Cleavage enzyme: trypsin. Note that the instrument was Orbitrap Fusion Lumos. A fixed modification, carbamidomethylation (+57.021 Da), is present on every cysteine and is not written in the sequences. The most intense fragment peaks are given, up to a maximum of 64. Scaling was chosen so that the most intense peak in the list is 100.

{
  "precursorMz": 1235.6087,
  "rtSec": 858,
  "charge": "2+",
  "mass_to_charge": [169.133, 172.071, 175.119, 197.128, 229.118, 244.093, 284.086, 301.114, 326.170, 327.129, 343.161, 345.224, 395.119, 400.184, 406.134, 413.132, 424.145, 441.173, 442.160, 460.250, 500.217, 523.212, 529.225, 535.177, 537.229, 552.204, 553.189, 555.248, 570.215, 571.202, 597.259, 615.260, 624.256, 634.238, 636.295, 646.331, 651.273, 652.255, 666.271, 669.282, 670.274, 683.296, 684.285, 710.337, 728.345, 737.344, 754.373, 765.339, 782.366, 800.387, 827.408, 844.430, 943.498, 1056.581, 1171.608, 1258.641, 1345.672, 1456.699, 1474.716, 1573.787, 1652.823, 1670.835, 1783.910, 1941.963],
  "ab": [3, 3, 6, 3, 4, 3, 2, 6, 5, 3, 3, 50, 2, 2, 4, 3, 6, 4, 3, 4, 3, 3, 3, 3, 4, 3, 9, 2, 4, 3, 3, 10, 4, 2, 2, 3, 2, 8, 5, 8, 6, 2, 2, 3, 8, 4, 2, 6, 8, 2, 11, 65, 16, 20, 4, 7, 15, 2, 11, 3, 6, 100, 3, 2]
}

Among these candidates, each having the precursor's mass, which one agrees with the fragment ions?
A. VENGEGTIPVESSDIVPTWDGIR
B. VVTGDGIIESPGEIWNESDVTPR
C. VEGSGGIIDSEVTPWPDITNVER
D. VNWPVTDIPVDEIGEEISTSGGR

Answer: A

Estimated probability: 0.99
What each peak is: [(175.119, "y1"), (345.224, "y3"), (460.250, "y4"), (646.331, "y5"), (844.430, "y7"), (943.498, "y8"), (1056.581, "y9"), (1171.608, "y10"), (1258.641, "y11"), (1345.672, "y12"), (1474.716, "y13"), (1573.787, "y14"), (1670.835, "y15"), (1783.910, "y16"), (229.118, "b2"), (343.161, "b3"), (400.184, "b4"), (529.225, "b5"), (827.408, "y7-NH3"), (1456.699, "y13-H2O"), (1652.823, "y15-H2O"), (669.282, "b7-H2O"), (782.366, "b8-H2O"), (169.133, "int(PV-CO)"), (172.071, "int(NG)"), (197.128, "int(PV)"), (244.093, "int(EN)"), (301.114, "int(ENG)"), (326.170, "int(PVE)"), (500.217, "int(PTWD)"), (615.260, "int(PVESSD)")]